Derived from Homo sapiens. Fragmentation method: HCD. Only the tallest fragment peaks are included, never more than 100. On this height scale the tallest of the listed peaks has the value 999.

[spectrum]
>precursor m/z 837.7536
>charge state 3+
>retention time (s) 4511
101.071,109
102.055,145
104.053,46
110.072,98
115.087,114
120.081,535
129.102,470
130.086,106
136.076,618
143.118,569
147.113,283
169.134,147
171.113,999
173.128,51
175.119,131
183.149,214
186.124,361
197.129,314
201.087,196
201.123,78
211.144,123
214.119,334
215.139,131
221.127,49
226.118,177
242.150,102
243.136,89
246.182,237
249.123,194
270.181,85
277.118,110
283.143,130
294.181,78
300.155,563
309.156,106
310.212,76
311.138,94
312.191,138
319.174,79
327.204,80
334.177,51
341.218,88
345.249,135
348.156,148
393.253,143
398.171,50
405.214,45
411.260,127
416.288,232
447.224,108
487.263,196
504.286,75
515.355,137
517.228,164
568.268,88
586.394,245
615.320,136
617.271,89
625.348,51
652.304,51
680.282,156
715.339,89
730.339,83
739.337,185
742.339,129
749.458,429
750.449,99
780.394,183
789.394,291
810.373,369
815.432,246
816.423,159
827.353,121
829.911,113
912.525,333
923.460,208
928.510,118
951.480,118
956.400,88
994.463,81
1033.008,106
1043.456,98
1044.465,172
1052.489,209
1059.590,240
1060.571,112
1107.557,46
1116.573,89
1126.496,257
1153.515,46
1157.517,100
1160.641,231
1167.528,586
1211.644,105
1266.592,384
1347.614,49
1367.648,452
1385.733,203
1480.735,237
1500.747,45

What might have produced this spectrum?
VAEFYGSKEDPQTFYYAVAVVK
Estimated probability: 0.99

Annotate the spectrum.
171.113 b2
136.076 imm. Y
143.118 a2
300.155 b3
120.081 imm. F
129.102 y1-H2O
749.458 y7
912.525 y8
147.113 y1
1126.496 b10
586.394 y6
1059.590 y9
246.182 y2
416.288 y4
1160.641 y10
1385.733 y12
348.156 int. AEF
102.055 imm. E
515.355 y5
345.249 y3
951.480 y17 2+
101.071 imm. Q
447.224 b4
1033.008 y18 2+
130.086 y1-NH3
242.150 int. AVA
341.218 int. AVAV
270.181 int. VAV
994.463 b9-NH3
173.128 y3 2+
334.177 int. YAV
398.171 int. YYA
405.214 int. YAVA
1500.747 y13

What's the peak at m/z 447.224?
mz=447.224; ion=b4; description=the first 4 residues (VAEF), charge 1+

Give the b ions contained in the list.
b2, b3, b4 and b10.